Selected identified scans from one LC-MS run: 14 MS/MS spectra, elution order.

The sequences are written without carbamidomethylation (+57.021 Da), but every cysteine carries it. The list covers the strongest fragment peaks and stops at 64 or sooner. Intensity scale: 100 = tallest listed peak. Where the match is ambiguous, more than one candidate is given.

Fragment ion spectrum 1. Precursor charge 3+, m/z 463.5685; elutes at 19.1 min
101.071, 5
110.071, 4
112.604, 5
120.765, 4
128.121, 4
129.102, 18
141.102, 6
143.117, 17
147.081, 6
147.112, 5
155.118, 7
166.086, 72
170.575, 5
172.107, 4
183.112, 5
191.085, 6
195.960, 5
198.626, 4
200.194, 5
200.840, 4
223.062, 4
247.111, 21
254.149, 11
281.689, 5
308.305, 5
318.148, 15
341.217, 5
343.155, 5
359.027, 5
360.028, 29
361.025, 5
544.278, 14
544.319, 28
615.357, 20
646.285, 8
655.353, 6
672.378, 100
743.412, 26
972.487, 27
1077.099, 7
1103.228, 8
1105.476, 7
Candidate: VM[Oxidation]AVNDAGAGRPSK
Confidence: 0.99
Modified residues: oxidation on M2 | Backbone bonds with an ion: 8 of 13 | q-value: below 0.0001
Matched peaks: {"y1-H2O": 129.102, "y1": 147.112, "b2-CH4SO": 183.112, "b2": 247.111, "b3-CH4SO": 254.149, "b3": 318.148, "y5": 544.319, "y6": 615.357, "b6": 646.285, "y7-NH3": 655.353, "y7": 672.378, "y8": 743.412, "y10": 972.487}

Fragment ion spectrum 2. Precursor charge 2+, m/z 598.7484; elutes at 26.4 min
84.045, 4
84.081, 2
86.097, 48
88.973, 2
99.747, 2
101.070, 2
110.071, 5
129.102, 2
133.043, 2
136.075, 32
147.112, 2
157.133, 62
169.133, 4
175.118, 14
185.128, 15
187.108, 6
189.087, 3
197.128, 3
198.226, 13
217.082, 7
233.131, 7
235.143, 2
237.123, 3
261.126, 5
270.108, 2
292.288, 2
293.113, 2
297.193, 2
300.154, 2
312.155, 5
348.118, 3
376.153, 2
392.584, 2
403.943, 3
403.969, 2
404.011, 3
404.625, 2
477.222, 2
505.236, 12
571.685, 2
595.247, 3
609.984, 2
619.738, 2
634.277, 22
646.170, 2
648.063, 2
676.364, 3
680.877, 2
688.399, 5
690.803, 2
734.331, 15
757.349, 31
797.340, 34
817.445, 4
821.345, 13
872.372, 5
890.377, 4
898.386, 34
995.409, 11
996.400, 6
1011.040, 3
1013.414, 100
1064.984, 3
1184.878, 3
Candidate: M[Oxidation]LDPEDM[Oxidation]ASR
Confidence: 0.90
Modified residues: oxidation on M1 and oxidation on M7 | Backbone bonds with an ion: 4 of 9 | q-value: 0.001
Matched peaks: {"immonium E-H2O": 84.045, "immonium L/I": 86.097, "y1": 175.118, "b2-CH4SO": 197.128, "a2": 233.131, "b2": 261.126, "b3-CH4SO": 312.155, "b3": 376.153, "y5": 595.247, "y7-CH4SO": 757.349, "y7": 821.345, "y8-CH4SO": 872.372}
Probably co-isolated: AIDTYENSER, charge 2, m/z 599.27; its peaks: b2 185.128, b3 300.154, y4 505.236, y5 634.277, y6 797.340, y7 898.386, y8 1013.414

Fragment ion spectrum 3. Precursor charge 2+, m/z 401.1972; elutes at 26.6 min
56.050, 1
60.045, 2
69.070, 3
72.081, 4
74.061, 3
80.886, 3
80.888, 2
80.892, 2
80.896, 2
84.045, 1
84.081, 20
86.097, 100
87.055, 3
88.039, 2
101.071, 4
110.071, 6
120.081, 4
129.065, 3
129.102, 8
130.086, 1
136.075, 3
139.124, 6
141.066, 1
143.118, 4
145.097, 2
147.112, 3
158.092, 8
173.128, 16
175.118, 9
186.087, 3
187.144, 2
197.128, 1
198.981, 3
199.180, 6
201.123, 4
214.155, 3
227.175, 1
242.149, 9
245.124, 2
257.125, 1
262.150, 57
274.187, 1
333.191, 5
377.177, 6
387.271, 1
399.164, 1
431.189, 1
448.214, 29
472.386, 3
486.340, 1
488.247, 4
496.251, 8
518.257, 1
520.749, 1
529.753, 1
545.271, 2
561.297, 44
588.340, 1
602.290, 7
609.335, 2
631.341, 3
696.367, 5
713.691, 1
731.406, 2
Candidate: NAAPDWK
Confidence: 0.90
Modified residues: none | Backbone bonds with an ion: 5 of 6 | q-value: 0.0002
Matched peaks: {"immonium K-NH3": 84.081, "a1": 87.055, "immonium D": 88.039, "y1-H2O": 129.102, "y1-NH3": 130.086, "y1": 147.112, "a2": 158.092, "b2": 186.087, "b3": 257.125, "y2": 333.191, "y3-NH3": 431.189, "y3": 448.214, "y4": 545.271}
Probably co-isolated: AGIIADSR, charge 2, m/z 401.72; its peaks: b2 129.065, y1 175.118, b3 242.149, y2 262.150, y3 377.177, y5 561.297, y7 731.406

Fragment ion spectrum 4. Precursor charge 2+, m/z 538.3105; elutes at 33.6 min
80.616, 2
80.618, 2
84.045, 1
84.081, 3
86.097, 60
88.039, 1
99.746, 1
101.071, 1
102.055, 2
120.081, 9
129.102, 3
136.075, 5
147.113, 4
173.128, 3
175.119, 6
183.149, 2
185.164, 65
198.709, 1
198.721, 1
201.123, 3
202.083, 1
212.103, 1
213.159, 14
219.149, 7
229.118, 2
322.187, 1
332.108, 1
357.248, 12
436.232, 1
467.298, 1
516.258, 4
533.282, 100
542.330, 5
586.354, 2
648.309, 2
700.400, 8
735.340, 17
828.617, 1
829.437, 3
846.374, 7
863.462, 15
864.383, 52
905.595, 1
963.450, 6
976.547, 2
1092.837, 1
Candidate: VIYNTQPIK
Confidence: 0.99
Modified residues: none | Backbone bonds with an ion: 6 of 8 | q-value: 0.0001
Matched peaks: {"immonium Q-NH3": 84.045, "immonium K-NH3": 84.081, "immonium L/I": 86.097, "immonium Q": 101.071, "y1-H2O": 129.102, "immonium Y": 136.075, "y1": 147.113, "a2": 185.164, "b2": 213.159, "y3": 357.248, "y4-H2O": 467.298, "y5": 586.354, "y6": 700.400, "y7": 863.462, "y8": 976.547}
Probably co-isolated: LVESDPNFR, charge 2, m/z 538.77; its peaks: y1 175.119, y2 322.187, y3 436.232, y4 533.282, y5 648.309, y6 735.340, y7 864.383, y8 963.450

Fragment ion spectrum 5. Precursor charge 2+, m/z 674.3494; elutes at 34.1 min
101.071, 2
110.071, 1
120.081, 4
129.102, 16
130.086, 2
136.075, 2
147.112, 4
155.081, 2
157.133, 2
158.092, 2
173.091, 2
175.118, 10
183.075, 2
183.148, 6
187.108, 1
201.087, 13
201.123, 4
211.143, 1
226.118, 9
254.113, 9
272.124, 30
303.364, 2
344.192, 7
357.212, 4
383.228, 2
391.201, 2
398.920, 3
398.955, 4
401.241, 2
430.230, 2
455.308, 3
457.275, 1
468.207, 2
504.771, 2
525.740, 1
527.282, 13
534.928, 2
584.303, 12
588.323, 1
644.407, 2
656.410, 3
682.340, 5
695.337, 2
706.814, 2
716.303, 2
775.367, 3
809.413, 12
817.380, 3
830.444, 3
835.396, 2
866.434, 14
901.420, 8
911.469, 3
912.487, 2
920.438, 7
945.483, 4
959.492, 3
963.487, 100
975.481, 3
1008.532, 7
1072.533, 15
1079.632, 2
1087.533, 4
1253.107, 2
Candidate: EAAIPGPQGPPGEK
Confidence: 0.99
Modified residues: none | Backbone bonds with an ion: 10 of 13 | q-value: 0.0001
Matched peaks: {"immonium Q": 101.071, "y1-H2O": 129.102, "y1-NH3": 130.086, "y1": 147.112, "int. PG": 155.081, "a2": 173.091, "b2-H2O": 183.075, "int. IP-CO": 183.148, "b2": 201.087, "int. IP": 211.143, "int. PQ": 226.118, "b3-H2O": 254.113, "b3": 272.124, "y4": 430.230, "y5": 527.282, "y6": 584.303, "y7-NH3": 695.337, "y8": 809.413, "y9": 866.434, "y10-H2O": 945.483, "y10": 963.487, "b12": 1072.533}

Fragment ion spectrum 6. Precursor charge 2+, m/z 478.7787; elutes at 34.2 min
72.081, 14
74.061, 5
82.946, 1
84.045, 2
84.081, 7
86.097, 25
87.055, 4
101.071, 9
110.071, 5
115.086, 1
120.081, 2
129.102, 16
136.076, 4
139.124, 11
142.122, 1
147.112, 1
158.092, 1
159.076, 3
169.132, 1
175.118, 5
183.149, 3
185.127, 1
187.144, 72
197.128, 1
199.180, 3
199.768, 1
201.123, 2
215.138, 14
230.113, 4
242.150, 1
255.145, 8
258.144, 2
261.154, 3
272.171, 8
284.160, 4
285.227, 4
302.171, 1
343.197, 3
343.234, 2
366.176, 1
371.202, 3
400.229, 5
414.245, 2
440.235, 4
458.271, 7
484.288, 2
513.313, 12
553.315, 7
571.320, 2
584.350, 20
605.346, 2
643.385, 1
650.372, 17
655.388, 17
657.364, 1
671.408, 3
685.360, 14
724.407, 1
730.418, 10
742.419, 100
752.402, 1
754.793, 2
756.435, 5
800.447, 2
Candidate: TLSAALQPR
Confidence: 0.99
Modified residues: none | Backbone bonds with an ion: 7 of 8 | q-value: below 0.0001
Matched peaks: {"a1": 74.061, "immonium Q-NH3": 84.045, "immonium L/I": 86.097, "immonium Q": 101.071, "y1-NH3": 158.092, "int. SA": 159.076, "y1": 175.118, "int. AL": 185.127, "a2": 187.144, "b2-H2O": 197.128, "int. LS": 201.123, "b2": 215.138, "int. SAA": 230.113, "int. LQ": 242.150, "y2-NH3": 255.145, "y2": 272.171, "b3-H2O": 284.160, "b3": 302.171, "int. LSAA": 343.197, "y3": 400.229, "y4": 513.313, "y5": 584.350, "y6": 655.388, "y7-H2O": 724.407, "y7": 742.419}
Probably co-isolated: RVDISNVPLHGAR, charge 3, m/z 478.60; its peaks: b3 371.202, y4 440.235, b4 484.288, y5 553.315, b5 571.320, y6 650.372, b6 685.360

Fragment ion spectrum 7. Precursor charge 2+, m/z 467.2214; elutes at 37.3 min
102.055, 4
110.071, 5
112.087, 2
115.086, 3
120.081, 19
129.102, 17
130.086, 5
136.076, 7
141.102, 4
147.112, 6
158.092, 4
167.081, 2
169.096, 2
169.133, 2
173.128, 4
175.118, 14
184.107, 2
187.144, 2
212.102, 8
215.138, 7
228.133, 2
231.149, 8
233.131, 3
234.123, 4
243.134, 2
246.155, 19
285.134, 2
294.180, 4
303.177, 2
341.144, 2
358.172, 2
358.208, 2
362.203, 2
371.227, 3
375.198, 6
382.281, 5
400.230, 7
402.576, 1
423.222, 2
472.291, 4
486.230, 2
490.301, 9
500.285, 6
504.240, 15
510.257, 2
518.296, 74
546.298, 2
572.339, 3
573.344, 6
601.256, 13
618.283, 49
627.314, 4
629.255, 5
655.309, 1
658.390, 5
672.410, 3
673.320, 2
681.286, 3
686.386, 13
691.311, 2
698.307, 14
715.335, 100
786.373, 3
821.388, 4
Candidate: M[Oxidation]IYSEFK
Confidence: 0.85
Modified residues: oxidation on M1 | Backbone bonds with an ion: 5 of 6
Matched peaks: {"immonium E": 102.055, "immonium F": 120.081, "y1-H2O": 129.102, "y1-NH3": 130.086, "immonium Y": 136.076, "y1": 147.112, "a2": 233.131, "y2": 294.180, "y3": 423.222, "y4": 510.257, "y5-H2O": 655.309, "y5": 673.320}
Probably co-isolated: KIEFPAPNEEAR, charge 3, m/z 467.58; its peaks: y1 175.118, y2 246.155, b3 371.227, y3 375.198, y4 504.240, b4 518.296, y5 618.283, b6 686.386, y6 715.335, y7 786.373

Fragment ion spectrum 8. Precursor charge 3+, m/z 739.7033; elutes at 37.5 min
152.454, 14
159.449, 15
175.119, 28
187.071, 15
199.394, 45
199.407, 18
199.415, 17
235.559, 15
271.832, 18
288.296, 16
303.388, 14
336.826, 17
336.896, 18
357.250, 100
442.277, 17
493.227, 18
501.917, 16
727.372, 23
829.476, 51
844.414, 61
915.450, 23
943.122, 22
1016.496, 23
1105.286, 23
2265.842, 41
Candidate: RATIGTDEATNEEATSNVPLK
Confidence: 0.90
Modified residues: none | Backbone bonds with an ion: 6 of 20 | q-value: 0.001
Matched peaks: {"y3": 357.250, "b4": 442.277, "y8": 829.476, "b8": 844.414, "b9": 915.450, "b10": 1016.496}

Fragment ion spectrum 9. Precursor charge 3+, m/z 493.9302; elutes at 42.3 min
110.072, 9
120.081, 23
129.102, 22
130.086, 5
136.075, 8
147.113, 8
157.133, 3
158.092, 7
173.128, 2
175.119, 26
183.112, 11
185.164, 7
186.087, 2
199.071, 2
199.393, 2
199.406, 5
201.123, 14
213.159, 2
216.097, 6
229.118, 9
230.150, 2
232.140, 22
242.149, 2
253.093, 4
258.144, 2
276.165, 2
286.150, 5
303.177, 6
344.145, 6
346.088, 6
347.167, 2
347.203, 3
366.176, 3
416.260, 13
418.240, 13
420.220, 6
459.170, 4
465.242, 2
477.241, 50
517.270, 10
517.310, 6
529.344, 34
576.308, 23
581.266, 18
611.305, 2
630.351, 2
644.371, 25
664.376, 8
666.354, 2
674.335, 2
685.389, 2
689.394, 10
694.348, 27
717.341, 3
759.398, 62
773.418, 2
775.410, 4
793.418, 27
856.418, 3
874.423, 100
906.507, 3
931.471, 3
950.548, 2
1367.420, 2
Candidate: TKEGVSDVFVAATR
Confidence: 0.90
Modified residues: none | Backbone bonds with an ion: 9 of 13 | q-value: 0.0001
Matched peaks: {"immonium F": 120.081, "y1-NH3": 158.092, "y1": 175.119, "b2": 230.150, "b5(2+)": 258.144, "y2": 276.165, "y3": 347.203, "y4": 418.240, "y5": 517.310, "y6": 664.376, "b7": 717.341}
Probably co-isolated: IDDDLLQR, charge 2, m/z 494.26; its peaks: b2 229.118, y2 303.177, b3 344.145, y3 416.260, b4 459.170, y4 529.344, y5 644.371, y6 759.398, y7 874.423

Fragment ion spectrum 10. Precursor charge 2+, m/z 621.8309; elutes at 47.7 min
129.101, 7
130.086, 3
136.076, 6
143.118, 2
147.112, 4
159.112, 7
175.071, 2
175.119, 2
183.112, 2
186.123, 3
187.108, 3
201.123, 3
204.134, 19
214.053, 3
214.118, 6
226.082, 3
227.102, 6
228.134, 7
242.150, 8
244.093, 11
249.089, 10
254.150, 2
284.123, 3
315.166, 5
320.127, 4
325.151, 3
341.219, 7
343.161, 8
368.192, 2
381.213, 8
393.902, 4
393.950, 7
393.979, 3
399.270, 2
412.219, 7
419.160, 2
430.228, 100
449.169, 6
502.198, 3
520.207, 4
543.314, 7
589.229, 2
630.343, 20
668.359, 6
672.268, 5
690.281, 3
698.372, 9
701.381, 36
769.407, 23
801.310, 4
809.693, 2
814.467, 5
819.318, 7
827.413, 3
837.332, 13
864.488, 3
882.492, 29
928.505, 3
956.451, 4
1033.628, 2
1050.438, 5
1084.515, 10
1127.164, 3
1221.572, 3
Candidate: SSSVLTSTVFSK
Confidence: 0.99
Modified residues: none | Backbone bonds with an ion: 6 of 11 | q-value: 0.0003
Matched peaks: {"y1-H2O": 129.101, "y1-NH3": 130.086, "y1": 147.112, "b2": 175.071, "b3-H2O": 244.093, "b4-H2O": 343.161, "y3": 381.213, "y6": 668.359, "y7": 769.407, "y8-H2O": 864.488, "y8": 882.492}
Probably co-isolated: TM[Oxidation]AEASTEVNLASIPEGK, charge 3, m/z 621.97; its peaks: y2 204.134, b2 249.089, b3 320.127, y4 430.228, b4 449.169, b5 520.207, y5 543.314, y6 630.343, y7 701.381, y8 814.467, b8 837.332, y9 928.505, b10 1050.438

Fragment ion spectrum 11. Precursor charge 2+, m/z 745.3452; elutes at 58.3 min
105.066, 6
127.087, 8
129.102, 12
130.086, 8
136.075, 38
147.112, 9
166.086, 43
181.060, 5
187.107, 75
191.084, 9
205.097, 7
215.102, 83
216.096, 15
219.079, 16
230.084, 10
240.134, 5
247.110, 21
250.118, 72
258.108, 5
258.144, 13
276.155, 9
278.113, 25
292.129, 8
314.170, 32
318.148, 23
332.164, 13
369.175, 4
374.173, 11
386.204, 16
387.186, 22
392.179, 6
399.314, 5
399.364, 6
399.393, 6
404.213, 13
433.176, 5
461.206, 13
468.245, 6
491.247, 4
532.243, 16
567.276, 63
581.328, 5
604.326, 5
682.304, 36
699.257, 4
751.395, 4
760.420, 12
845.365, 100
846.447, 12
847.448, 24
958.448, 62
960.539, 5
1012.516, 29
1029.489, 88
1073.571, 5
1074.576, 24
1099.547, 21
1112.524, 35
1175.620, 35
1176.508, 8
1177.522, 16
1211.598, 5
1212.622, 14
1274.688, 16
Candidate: DVVM[Oxidation]ALYDYQEK
Confidence: 0.99
Modified residues: oxidation on M4 | Backbone bonds with an ion: 10 of 11 | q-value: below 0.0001
Matched peaks: {"y1-H2O": 129.102, "y1-NH3": 130.086, "immonium Y": 136.075, "y1": 147.112, "a2": 187.107, "int. M[Oxidation]A-CO": 191.084, "b2": 215.102, "int. M[Oxidation]A": 219.079, "int. VM[Oxidation]": 247.110, "int. QE": 258.108, "y2-H2O": 258.144, "y2": 276.155, "int. YQ": 292.129, "b3": 314.170, "int. VM[Oxidation]A": 318.148, "int. M[Oxidation]AL": 332.164, "y3-H2O": 386.204, "y3-NH3": 387.186, "int. LYD": 392.179, "y3": 404.213, "b4": 461.206, "b5-CH4SO": 468.245, "b5": 532.243, "y4": 567.276, "b6-CH4SO": 581.328, "y5": 682.304, "y6": 845.365, "y7": 958.448, "y8": 1029.489, "y9-CH4SO": 1112.524, "y10-CH4SO": 1211.598}

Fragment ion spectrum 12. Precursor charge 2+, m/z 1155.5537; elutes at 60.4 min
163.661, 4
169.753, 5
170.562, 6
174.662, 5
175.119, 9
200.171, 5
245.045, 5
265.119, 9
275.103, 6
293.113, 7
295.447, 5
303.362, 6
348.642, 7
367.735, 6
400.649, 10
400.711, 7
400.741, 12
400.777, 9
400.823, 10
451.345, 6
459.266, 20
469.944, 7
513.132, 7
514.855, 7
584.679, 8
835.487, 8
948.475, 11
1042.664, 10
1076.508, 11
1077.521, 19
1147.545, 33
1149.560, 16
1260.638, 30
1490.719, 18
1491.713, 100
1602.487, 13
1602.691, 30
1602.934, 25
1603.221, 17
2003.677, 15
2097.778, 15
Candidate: EYVNSNITELAETCQVGLNR
Confidence: 0.90
Modified residues: only the fixed ones | Backbone bonds with an ion: 7 of 19 | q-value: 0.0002
Matched peaks: {"y1": 175.119, "a2": 265.119, "b2-H2O": 275.103, "b2": 293.113, "y4": 459.266, "y9": 1076.508, "y10": 1147.545, "y11": 1260.638, "y13": 1490.719}

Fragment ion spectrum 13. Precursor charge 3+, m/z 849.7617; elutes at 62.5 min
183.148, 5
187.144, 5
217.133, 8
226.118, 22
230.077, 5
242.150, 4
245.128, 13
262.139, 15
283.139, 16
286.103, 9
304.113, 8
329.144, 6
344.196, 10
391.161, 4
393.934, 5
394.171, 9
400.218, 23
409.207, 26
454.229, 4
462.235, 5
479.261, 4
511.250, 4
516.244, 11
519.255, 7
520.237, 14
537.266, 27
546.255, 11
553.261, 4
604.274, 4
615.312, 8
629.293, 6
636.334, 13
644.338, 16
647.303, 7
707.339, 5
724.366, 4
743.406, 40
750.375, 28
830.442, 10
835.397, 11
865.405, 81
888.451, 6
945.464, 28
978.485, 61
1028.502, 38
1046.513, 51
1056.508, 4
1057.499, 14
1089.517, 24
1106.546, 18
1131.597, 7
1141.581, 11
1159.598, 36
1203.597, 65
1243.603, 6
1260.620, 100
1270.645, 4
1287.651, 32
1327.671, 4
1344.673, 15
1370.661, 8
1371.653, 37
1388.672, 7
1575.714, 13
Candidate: KVGDPFVSDTIQGPQIDNVQFDK
Confidence: 0.99
Modified residues: none | Backbone bonds with an ion: 17 of 22 | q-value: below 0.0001
Matched peaks: {"int. PF-CO": 217.133, "int. PQ": 226.118, "int. DN": 230.077, "int. IQ": 242.150, "int. PF": 245.128, "y2": 262.139, "int. QGP": 283.139, "int. SDT-H2O": 286.103, "int. SDT": 304.113, "int. DNV": 329.144, "int. PFV": 344.196, "int. QFD": 391.161, "b4": 400.218, "y3": 409.207, "int. PQID": 454.229, "b5-H2O": 479.261, "y4-H2O": 519.255, "y4-NH3": 520.237, "y4": 537.266, "int. PFVSD": 546.255, "y5": 636.334, "b6": 644.338, "int. PFVSDT": 647.303, "b7": 743.406, "y6": 750.375, "b8": 830.442, "y7": 865.405, "b9": 945.464, "y8": 978.485, "b10-H2O": 1028.502, "b10": 1046.513, "y9-NH3": 1089.517, "y9": 1106.546, "a11": 1131.597, "b11-H2O": 1141.581, "b11": 1159.598, "y10": 1203.597, "y11-NH3": 1243.603, "y11": 1260.620, "b12": 1287.651, "b13": 1344.673, "y12-H2O": 1370.661, "y12-NH3": 1371.653, "y12": 1388.672}

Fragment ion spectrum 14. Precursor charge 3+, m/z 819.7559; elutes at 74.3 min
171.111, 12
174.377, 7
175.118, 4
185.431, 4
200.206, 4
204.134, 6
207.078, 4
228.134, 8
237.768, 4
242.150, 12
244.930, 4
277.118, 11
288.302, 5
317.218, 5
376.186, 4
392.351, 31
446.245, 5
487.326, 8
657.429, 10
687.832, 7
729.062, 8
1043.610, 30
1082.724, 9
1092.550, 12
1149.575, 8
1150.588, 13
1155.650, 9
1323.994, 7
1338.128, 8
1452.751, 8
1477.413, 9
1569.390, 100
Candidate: VAAIGDGGNDVGM[Oxidation]IQASDLGLGLLGK
Confidence: 0.90
Modified residues: oxidation on M13 | Backbone bonds with an ion: 7 of 25 | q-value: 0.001
Matched peaks: {"b2": 171.111, "y2": 204.134, "int. GLG": 228.134, "b3": 242.150, "y3": 317.218, "y5": 487.326, "y7": 657.429, "y11": 1043.610}

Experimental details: The sample originates from Schistosoma mansoni. Sample conditions: material: esophageal fragment of adult worm; time: adult, 45 days after mouse infection. The digest was prepared with trypsin. Acquired on Q Exactive HF.